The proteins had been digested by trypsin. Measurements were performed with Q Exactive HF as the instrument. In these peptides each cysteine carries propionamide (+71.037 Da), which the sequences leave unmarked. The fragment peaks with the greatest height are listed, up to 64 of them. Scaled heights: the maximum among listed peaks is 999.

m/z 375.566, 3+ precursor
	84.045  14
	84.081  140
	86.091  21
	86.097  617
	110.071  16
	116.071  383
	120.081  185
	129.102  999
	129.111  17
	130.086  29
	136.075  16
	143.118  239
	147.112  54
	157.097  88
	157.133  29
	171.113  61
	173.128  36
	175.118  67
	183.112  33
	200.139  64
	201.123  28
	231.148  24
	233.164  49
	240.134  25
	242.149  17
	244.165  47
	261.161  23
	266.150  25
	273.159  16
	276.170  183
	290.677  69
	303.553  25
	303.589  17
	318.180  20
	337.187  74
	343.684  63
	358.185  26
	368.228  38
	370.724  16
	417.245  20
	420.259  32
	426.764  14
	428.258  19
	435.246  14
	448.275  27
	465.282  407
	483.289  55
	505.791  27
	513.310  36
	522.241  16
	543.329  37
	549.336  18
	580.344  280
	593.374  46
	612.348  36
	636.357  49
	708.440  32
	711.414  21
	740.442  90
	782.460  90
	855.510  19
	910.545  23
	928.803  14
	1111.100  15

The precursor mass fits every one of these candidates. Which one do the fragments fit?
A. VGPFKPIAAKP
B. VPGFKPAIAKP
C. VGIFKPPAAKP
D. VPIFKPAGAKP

C
The number of matched b and y ions is 4 for A, 3 for B, 12 for C and 3 for D.

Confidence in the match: confident
What each peak is:
84.081  K-17 immonium
86.097  L/I immonium
116.071  y1
120.081  F immonium
129.102  a2
143.118  internal GI-28
157.097  b2
171.113  internal GI
200.139  internal AK
233.164  internal IF-28
240.134  internal PAA
242.149  y5^2+
244.165  y2
261.161  internal IF
266.150  internal PPA
276.170  internal FK
290.677  y6^2+
318.180  internal GIF
337.187  internal PPAA
368.228  y4-18
417.245  b4
428.258  y8^2+
465.282  internal PPAAK
483.289  y5
513.310  y10^2+
580.344  y6
708.440  y7
855.510  y8